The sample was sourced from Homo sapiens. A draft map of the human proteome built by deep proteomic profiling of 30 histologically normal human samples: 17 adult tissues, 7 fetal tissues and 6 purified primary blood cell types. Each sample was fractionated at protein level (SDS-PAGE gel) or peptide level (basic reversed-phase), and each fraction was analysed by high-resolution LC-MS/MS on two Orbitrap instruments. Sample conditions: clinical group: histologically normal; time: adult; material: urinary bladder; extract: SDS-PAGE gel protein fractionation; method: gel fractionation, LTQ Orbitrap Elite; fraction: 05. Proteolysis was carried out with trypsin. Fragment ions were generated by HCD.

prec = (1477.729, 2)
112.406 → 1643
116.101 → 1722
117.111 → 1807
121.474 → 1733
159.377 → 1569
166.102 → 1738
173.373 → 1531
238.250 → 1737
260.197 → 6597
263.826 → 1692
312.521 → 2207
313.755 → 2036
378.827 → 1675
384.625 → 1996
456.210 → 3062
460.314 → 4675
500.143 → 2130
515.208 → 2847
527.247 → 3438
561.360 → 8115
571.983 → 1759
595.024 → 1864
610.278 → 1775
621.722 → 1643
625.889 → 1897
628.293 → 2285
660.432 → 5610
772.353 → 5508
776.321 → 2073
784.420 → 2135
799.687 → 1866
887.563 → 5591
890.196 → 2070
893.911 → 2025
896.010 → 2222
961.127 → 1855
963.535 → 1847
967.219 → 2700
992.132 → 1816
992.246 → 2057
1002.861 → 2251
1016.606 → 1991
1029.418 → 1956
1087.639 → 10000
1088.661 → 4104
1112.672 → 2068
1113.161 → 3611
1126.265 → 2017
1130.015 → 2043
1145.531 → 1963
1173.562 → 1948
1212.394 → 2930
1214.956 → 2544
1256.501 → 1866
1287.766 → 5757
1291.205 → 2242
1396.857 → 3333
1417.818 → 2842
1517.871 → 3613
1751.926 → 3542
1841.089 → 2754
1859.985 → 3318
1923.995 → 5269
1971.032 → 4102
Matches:
  LGTSDATGSLQGDSM[+15.9949]TETVAENIVTSILK	very likely
PTMs: oxidation on M15; Elemental formula: C122H208N32O50S; Source protein: Synemin (SYNM, O15061); Taxon: Homo sapiens; Measured neutral mass: 2953.443 Da
Ion assignments:
* 260.197 = y2
* 460.314 = y4
* 561.360 = y5
* 660.432 = y6
* 887.563 = y8
* 1016.606 = y9
* 1087.639 = y10
* 1287.766 = y12
* 1517.871 = y14
* 1751.926 = y16
* 1923.995 = y18
* 1859.985 = y18-64
* 456.210 = b5-18
* 527.247 = b6-18
* 628.293 = b7-18
* 772.353 = b9-18